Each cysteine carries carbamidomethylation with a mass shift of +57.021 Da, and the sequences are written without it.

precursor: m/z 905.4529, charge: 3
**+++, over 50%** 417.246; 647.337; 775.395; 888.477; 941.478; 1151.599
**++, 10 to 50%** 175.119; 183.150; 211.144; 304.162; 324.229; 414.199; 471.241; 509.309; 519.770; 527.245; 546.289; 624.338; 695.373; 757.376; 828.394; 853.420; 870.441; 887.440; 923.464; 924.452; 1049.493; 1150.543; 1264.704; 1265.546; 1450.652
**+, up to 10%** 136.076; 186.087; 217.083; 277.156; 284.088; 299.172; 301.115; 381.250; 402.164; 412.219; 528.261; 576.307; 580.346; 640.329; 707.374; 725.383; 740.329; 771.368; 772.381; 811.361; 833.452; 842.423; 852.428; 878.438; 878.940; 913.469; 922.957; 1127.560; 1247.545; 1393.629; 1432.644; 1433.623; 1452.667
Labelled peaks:
| m/z | ion |
|---|---|
| 175.119 | y1+ +R |
| 304.162 | y2+ +E |
| 417.246 | y3+ +L |
| 546.289 | y4+ +E |
| 647.337 | y5+ +T |
| 775.395 | y6+ +Q |
| 888.477 | y7+ +L |
| 1393.629 | y11+ |
| 1450.652 | y12+ +G |
| 887.440 | y15++ +PLL |
| 922.957 | y16++ +A |
| 211.144 | b2+ +LP |
| 640.329 | b6+ |
| 771.368 | b7+ +M |
| 870.441 | b8+ +V |
| 941.478 | b9+ +A |
| 1264.704 | b12+ +PLL |
| 1432.644 | y12-H2O+ |
| 1433.623 | y12-NH3+ |
| 878.438 | y15-H2O++ |
| 852.428 | b8-H2O+ |
| 853.420 | b8-NH3+ |
| 923.464 | b9-H2O+ |
| 924.452 | b9-NH3+ |
| 183.150 | a2+ |
| 217.083 | DT internal |
| 324.229 | PLL internal |
| 381.250 | VAPL internal |
| 412.219 | PVTN internal |
| 527.245 | PVTND internal |
| 878.940 | y15-H2O++ 13C |
Candidates: {"LPVTNDMVAPLLGQ[+0.9840]DTCLQTELER": "high, 85%", "LPVTNDMVAPLLGQDTCLQ[+0.9840]TELER": "very low, 10%"}
Positional isomers that this scan does not fully resolve.
Mods: deamidation on Q14 | Molecular formula: C115H192N30O41S2 | Theoretical neutral mass: 2713.3303 Da | Matched intensity: 64% | Protein match: Hydroperoxide isomerase ALOXE3 (ALOXE3, Q9BYJ1) | Residues: 297-320 | Organism: Homo sapiens | Stretches of unproven order: L1-P2, V3-D6, P10-L12, Q14-C17

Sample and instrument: The analysed material came from Homo sapiens. Digestion was done with trypsin. Dissociation method: HCD.